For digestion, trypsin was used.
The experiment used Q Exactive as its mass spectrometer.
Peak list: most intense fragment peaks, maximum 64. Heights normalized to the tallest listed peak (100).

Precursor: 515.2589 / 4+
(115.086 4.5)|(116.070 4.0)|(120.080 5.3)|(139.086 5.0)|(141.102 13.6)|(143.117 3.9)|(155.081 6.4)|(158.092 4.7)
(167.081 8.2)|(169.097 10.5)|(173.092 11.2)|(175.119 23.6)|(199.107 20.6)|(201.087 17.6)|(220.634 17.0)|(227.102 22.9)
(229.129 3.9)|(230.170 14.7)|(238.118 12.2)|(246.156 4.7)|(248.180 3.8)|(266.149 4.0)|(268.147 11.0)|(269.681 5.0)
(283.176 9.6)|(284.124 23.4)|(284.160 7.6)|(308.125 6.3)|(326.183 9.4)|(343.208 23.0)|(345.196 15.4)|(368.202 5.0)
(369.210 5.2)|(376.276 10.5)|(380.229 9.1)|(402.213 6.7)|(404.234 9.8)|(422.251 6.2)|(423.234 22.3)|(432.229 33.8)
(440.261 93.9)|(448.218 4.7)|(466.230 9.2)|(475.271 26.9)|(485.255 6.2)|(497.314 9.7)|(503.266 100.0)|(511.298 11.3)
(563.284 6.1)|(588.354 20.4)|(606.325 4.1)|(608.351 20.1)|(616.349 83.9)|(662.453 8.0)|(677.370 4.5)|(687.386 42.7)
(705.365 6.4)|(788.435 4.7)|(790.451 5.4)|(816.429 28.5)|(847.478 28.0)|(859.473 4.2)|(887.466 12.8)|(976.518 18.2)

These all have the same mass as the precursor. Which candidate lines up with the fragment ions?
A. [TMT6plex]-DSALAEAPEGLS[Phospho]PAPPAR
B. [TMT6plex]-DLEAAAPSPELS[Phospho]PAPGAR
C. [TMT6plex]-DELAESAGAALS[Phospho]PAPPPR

(A)

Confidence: firm, 99%
Interpreted peaks:
y1	175.12
y2	246.16
y3	343.21
y4	440.26
y4^2	220.63
y5	511.30
y6	608.35
b1	345.20
b2	432.23
b3	503.27
b4	616.35
b5	687.39
b6	816.43
b7	887.47
y1-17	158.09
y2-17	229.13
y3-17	326.18
y4-18	422.25
y4-17	423.23
y7-98	677.37
y8-98	790.45
y9-98	847.48
y10-98	976.52
b3-18	485.26
a2	404.23
a3	475.27
a4	588.35
a6	788.44
a7	859.47
int AP-28	141.10
int AP	169.10
int AE-28	173.09
int PE-28	199.11
int AE	201.09
int PE	227.10
int PAP	266.15
int PEG	284.12
tag ion	230.17